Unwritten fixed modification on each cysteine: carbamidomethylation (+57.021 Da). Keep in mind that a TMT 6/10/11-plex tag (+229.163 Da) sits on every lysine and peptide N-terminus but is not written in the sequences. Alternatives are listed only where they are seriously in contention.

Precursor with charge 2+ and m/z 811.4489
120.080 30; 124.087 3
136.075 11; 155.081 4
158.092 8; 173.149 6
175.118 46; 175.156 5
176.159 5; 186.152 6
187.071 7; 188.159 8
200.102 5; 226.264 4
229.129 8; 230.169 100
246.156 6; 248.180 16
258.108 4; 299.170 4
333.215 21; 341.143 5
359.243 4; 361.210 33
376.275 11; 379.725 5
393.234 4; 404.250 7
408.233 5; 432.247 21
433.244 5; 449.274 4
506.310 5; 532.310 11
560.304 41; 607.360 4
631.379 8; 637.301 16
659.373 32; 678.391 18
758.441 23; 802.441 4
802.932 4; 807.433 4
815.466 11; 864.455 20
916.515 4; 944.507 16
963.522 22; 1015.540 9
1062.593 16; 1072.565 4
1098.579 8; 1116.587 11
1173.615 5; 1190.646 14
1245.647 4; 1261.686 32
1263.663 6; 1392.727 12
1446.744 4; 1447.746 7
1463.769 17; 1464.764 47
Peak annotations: {"230.17": "tag ion", "175.12": "y1", "560.30": "b3", "361.21": "b1", "1261.69": "y12", "659.37": "b4", "120.08": "imm F", "758.44": "b5", "963.52": "y9", "432.25": "b2", "333.22": "a1", "864.46": "y8", "678.39": "y6", "944.51": "b7", "1062.59": "y10", "1190.65": "y11", "1116.59": "b9", "815.47": "b6", "532.31": "a3", "1015.54": "b8", "229.13": "y2-NH3", "631.38": "a4", "158.09": "y1-NH3", "1098.58": "b9-H2O", "404.25": "a2", "187.07": "int GE", "246.16": "y2", "1263.66": "b10", "506.31": "y4", "200.10": "int AQ", "433.24": "int ATFI", "1173.62": "y11-NH3", "802.44": "parent-H2O^2", "258.11": "int GEA", "802.93": "parent-NH3^2", "916.52": "a7", "299.17": "int AQV", "807.43": "y7", "359.24": "y3", "1245.65": "b10-H2O", "607.36": "y5"}
Peptide call: MAQVVGEATFIAR, probability 99%
Modifications: only the fixed ones
Calculated monoisotopic mass: 1620.8861 Da
Error: -1.7 ppm
Intensity explained: 75%
From protein: HEAT repeat-containing protein 5B (HEATR5B, Q9P2D3)
Observed mass: 1620.883 Da
Stretches of unproven order: none

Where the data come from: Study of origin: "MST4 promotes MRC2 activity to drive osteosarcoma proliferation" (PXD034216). This sample is of Homo sapiens origin. Conditions of this sample: strain: SaOS-2; material: osteosarcoma cells; tmt mix: MST4 overexpression and empty vector control, three replicates each. Cleavage enzyme: trypsin. Fragmentation: HCD; instrument: Orbitrap Fusion.